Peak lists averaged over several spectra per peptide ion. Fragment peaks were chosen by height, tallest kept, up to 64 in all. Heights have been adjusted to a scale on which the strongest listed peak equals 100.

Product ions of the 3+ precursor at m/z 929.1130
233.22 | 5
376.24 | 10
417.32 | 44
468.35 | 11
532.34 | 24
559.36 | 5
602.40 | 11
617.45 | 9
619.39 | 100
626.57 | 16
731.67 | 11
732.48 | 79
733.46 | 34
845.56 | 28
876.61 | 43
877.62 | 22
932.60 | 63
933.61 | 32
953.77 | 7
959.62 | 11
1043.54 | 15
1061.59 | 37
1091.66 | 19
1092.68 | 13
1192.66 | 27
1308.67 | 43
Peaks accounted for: 417.32 [y3]; 532.34 [y4]; 619.39 [y5]; 732.48 [y6]; 845.56 [y7]; 932.60 [y8]; 1061.59 [y9]; 1192.66 [y10]; 876.61 [b9]; 1091.66 [b11]; 626.57 [b12 2+]; 602.40 [y5-NH3]; 1043.54 [y9-H2O]; 959.62 [b10-H2O]; 617.45 [b12-H2O 2+]; 468.35 [a5]; 733.46 [y6 13C]; 877.62 [b9 13C]; 933.61 [y8 13C]; 1092.68 [b11 13C]
Peptide matches:
1. VASTHPLAVTNC(cam)NIDMESLISDQNR (90%)
Calculated monoisotopic mass: 2784.3171 Da | Intensity explained: 89% | Backbone bonds with an ion: 11 of 24

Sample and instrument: Sample source (organism): Zea mays. Ion dissociation was performed by HCD. Fragments were measured at unit resolution, so match them within 0.5 m/z.